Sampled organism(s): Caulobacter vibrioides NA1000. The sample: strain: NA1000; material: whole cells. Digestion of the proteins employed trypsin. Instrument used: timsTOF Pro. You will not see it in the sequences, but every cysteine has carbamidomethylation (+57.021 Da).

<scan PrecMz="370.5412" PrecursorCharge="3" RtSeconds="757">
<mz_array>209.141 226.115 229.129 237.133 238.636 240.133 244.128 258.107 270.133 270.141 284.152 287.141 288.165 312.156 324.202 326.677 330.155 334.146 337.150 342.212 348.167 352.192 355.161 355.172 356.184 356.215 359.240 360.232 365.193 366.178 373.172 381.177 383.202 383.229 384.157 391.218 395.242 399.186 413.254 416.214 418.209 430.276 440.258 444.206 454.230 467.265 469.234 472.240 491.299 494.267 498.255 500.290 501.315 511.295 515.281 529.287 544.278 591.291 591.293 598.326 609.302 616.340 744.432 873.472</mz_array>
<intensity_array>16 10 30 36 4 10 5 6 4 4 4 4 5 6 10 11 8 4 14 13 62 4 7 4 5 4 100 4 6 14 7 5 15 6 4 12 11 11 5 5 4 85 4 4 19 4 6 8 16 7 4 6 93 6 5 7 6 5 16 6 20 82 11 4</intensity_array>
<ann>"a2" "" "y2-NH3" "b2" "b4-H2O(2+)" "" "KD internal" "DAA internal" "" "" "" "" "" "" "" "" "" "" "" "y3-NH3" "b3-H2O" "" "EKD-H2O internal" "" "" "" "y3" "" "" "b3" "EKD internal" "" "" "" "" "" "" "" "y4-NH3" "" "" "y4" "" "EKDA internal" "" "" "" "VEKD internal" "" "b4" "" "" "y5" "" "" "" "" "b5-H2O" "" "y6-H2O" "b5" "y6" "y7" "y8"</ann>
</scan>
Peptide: HVEKDAALAR
Match confidence: almost certain, 99%
Chemical formula: C47H80N16O15 | Calculated monoisotopic mass: 1108.5989 Da | Precursor error: +2.6 ppm | Share of listed intensity explained: 68% | Bond coverage: 6 of 9 | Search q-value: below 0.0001 | Protein's organism: Caulobacter vibrioides | Neutral mass: 1108.602 Da | Order not fixed by the main ion series: H1-V2, L8-R10